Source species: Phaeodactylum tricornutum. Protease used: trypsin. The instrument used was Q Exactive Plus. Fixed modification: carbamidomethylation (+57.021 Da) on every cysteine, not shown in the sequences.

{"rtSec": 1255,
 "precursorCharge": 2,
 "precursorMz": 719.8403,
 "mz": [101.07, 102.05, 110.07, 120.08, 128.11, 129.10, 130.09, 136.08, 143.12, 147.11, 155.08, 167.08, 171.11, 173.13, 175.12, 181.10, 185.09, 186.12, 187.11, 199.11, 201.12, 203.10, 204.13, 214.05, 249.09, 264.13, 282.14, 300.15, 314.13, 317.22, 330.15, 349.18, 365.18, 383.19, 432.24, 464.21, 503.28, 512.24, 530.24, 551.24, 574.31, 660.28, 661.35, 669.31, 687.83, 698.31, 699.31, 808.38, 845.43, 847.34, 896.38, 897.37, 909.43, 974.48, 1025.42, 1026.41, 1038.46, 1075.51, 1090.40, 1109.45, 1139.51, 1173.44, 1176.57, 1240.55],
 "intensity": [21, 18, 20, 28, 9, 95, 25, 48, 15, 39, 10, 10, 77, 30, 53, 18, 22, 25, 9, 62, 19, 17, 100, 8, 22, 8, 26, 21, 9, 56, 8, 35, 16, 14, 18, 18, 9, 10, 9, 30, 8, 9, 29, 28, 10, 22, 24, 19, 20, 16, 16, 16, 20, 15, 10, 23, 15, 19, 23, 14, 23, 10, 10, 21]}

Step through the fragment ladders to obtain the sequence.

The precursor is at m/z 719.8403, its charge is 2+, and its neutral mass is 1437.666 Da.

y ladder from the C-terminus, baseline water + proton = 19.018:
y1 147.11: +128.09 = K
y2 204.13: +57.02 = G
y3 317.22: +113.09 = L/I
y4 432.24: +115.02 = D
y5 503.28: +71.04 = A
y6 574.31: +71.03 = A
y7 661.35: +87.04 = S
y8 808.38: +147.03 = M(+15.99)
y9 909.43: +101.05 = T
y10 1038.46: +129.03 = E
y11 1139.51: +101.05 = T
Gap between the last y ion and the whole peptide (MH+): 299.16 = a gap, perhaps L/I + W

b ladder from the N-terminus, baseline proton = 1.007:
b2 199.11: +198.10 = a gap, perhaps P + T
b3 300.15: +101.04 = T
b5 530.24: +230.09 = a gap, perhaps E + T, or M + V

Result: <198.10>TTETM[+15.9949]SAADLGK, incomplete where a mass is shown. L is written for L/I.

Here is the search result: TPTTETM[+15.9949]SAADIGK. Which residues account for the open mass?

198.10 = TP (calculated 198.100)
Whole peptide: calculated 1437.666 Da, measured 1437.666.

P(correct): 99%
Peak identities:
- 102.05: immonium E
- 129.10: y1-H2O
- 130.09: y1-NH3
- 147.11: y1
- 171.11: a2
- 181.10: b2-H2O
- 185.09: int. TT-H2O
- 186.12: y2-H2O
- 187.11: y2-NH3
- 199.11: b2
- 203.10: int. TT
- 204.13: y2
- 249.09: int. TM[+15.9949]
- 282.14: b3-H2O
- 300.15: b3
- 317.22: y3
- 383.19: b4-H2O
- 432.24: y4
- 503.28: y5
- 512.24: b5-H2O
- 530.24: b5
- 574.31: y6
- 661.35: y7
- 669.31: y13++
- 808.38: y8
- 845.43: y9-CH4SO
- 847.34: b8-H2O
- 909.43: y9
- 974.48: y10-CH4SO
- 1038.46: y10
- 1139.51: y11
- 1176.57: y12-CH4SO
Probable second peptide in the scan: VTM[+15.9949]EDM[+15.9949]FSDSSR, 2+, precursor 718.79. Ions: y1 175.12, b2 201.12, y3 349.18, y4 464.21, y5 551.24, y6 698.31